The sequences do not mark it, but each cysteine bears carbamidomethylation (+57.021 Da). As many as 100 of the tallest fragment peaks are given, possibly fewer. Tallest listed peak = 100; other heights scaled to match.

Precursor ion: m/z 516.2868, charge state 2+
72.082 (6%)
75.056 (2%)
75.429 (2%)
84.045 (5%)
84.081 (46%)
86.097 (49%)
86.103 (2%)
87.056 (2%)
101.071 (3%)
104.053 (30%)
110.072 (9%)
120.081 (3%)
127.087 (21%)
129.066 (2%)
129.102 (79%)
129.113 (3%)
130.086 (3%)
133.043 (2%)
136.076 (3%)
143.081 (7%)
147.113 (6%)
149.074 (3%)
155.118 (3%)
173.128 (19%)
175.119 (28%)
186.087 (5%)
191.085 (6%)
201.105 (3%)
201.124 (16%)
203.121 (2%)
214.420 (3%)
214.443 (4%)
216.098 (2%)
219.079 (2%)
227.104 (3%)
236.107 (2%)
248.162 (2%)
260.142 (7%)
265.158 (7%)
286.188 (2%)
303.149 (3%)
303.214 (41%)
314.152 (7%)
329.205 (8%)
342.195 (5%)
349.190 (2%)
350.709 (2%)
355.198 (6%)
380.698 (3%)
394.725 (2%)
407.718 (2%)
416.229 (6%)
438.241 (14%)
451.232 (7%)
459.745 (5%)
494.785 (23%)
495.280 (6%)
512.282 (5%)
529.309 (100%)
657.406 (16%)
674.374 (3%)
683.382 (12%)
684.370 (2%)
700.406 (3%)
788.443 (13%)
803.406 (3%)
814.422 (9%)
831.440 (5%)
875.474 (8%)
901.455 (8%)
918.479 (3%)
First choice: LSMK[Carbamyl]PEKR
ID confidence: highly likely
Modifications: carbamylation on K4
Molecular formula: C43H78N14O13S
Theoretical neutral mass: 1030.5593 Da
Cleavages seen: 6 of 7
Measured neutral mass: 1030.559 Da
Residues whose order the peaks leave open: P5-E6
Explained peaks:
84.045  imm E-H2O
84.081  imm K-NH3
86.097  imm L/I
104.053  imm M
129.113  imm R
173.128  a2
175.119  y1
191.085  int(SM-CO)
201.124  b2
219.079  int(SM)
227.104  int(PE)
265.158  y4++
286.188  y2-NH3
303.149  int(MK[Carbamyl])
303.214  y2
314.152  b3-H2O
342.195  y5-NH3++
350.709  y5++
355.198  int(PEK)
407.718  y6-NH3++
416.229  y6++
451.232  y7-NH3++
459.745  y7++
512.282  y4-NH3
529.309  y4
683.382  y5-NH3
700.406  y5
814.422  y6-NH3
901.455  y7-NH3
918.479  y7

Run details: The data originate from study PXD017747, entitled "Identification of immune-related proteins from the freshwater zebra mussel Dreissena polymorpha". The sample analysed here came from Dreissena polymorpha. Cleavage enzyme: trypsin. Note that the instrument was Q Exactive HF.